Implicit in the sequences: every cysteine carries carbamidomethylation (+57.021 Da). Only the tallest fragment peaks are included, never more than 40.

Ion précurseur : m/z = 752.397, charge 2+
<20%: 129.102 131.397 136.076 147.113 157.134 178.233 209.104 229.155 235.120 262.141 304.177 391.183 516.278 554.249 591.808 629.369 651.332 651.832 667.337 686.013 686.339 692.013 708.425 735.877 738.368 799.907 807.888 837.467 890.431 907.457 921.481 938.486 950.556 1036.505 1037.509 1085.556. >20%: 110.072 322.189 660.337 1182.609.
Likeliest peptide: LAHPFSLAIYEDK
Assignment confidence: 0.99
Formula: C71H106N16O20; Explained intensity: 80%; Bond coverage: 10 of 12; Observed mass: 1502.779 Da
Peaks accounted for: 147.113 y1, 262.141 y2, 391.183 y3, 554.249 y4, 667.337 y5, 738.368 y6, 938.486 y8, 1085.556 y9, 1182.609 y10, 591.808 y10++, 660.337 y11++, 322.189 b3, 837.467 b8, 950.556 b9, 129.102 y1-H2O, 651.332 y11-H2O++, 304.177 b3-H2O, 157.134 a2, 209.104 internal AH, 235.120 internal HP, 629.369 internal PFSLAI, 110.072 immonium H, 136.076 immonium Y, 651.832 y11-H2O++ 13C

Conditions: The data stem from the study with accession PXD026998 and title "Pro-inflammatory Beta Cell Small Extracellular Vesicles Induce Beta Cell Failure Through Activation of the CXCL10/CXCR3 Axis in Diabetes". organism=Mus musculus. Experimental condition: strain: MIN6; material: small extracellular vesicles from beta cells. Protein cleavage by trypsin. Note that the data were acquired on Orbitrap Fusion Lumos with HCD fragmentation.